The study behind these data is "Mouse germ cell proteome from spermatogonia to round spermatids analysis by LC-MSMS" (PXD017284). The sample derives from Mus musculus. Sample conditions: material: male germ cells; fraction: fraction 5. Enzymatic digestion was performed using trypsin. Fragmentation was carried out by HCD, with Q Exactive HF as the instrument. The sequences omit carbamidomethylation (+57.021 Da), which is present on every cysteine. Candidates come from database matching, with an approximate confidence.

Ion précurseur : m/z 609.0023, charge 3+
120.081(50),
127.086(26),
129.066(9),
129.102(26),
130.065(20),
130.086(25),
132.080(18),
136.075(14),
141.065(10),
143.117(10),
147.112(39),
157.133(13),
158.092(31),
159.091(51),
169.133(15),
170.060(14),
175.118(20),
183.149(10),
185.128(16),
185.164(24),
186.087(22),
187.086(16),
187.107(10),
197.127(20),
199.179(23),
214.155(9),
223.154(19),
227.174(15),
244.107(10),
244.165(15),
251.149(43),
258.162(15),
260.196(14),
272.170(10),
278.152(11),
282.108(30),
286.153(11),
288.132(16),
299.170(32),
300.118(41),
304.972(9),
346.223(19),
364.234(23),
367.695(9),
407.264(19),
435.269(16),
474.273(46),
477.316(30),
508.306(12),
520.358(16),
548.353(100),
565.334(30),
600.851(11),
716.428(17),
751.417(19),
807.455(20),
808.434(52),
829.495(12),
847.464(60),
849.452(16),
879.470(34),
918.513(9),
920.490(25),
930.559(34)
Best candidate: HLLLAPSDVAGWGTFIK (prob. 99%)
Molecular formula: C87H133N21O22
Calculated monoisotopic mass: 1823.9934 Da
Mass error: -4.6 ppm
Share of listed intensity explained: 58%
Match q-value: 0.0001
Source protein: Histone-lysine N-methyltransferase EZH1 (Ezh1, P70351)
Species: Mus musculus
Precursor neutral mass: 1823.985 Da
Ions assigned: {"b5": 548.353, "b8": 847.464, "y7": 808.434, "imm(W)": 159.091, "imm(F)": 120.081, "b2": 251.149, "int. PSD": 300.118, "y1": 147.112, "y8": 879.470, "int. PSD-H2O": 282.108, "b4": 477.316, "y5": 565.334, "y1-H2O": 129.102, "y1-NH3": 130.086, "b3": 364.234, "int. LL-CO": 199.179, "y6": 751.417, "b3-H2O": 346.223, "a2": 223.154, "y3": 407.264, "a5": 520.358, "int. LA": 185.128, "int. LL": 227.174, "y2": 260.196, "int. LA-CO": 157.133, "y4": 508.306, "int. GW": 244.107, "int. AG": 129.066, "y6-NH3(2+)": 367.695}